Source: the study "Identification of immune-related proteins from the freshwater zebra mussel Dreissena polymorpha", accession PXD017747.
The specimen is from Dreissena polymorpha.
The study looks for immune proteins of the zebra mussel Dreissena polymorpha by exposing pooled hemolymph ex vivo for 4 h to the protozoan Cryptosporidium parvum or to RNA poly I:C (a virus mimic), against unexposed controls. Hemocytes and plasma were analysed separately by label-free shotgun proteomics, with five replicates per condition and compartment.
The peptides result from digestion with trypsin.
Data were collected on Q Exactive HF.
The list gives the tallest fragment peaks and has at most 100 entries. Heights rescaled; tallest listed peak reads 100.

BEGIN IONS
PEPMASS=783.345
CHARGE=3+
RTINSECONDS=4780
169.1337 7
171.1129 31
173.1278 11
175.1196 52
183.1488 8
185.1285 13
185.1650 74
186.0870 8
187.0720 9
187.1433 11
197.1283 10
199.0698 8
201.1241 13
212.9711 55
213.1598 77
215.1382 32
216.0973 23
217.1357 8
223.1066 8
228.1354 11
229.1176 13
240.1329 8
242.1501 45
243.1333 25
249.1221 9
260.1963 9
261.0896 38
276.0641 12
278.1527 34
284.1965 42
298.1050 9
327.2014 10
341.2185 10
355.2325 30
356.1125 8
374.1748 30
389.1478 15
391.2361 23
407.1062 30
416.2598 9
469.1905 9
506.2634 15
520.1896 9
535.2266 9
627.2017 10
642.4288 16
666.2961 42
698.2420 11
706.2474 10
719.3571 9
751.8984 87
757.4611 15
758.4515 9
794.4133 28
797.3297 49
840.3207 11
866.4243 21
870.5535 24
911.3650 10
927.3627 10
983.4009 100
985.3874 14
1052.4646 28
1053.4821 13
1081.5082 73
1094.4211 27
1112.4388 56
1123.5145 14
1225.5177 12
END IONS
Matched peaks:
* 278.1527 = y2
* 391.2361 = y3
* 506.2634 = y4
* 666.2961 = y5
* 797.3297 = y6
* 983.4009 = y8
* 1112.4388 = y9
* 1225.5177 = y10
* 213.1598 = b2
* 284.1965 = b3
* 355.2325 = b4
* 1052.4646 = b11
* 1123.5145 = b12
* 1094.4211 = y9-18
* 185.1650 = a2
* 216.0973 = internal-AGS
* 327.2014 = internal-LAAA
* 389.1478 = internal-C[Carbamidomethyl]DL
* 407.1062 = internal-MC[Carbamidomethyl]D
* 520.1896 = internal-MC[Carbamidomethyl]DL
Candidate sequences:
- VLAAAGSM[Oxidation]GYDALEGEMC[Carbamidomethyl]DLMK (prob. 99%)
Molecular formula: C97H158N24O35S4; Monoisotopic mass: 2347.0204 Da; Explained intensity: 44%; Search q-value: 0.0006; Protein match: Heat shock protein 60 (DPMN_062056, A0A9D4HIY9); Protein positions: 499-520; Organism: Dreissena polymorpha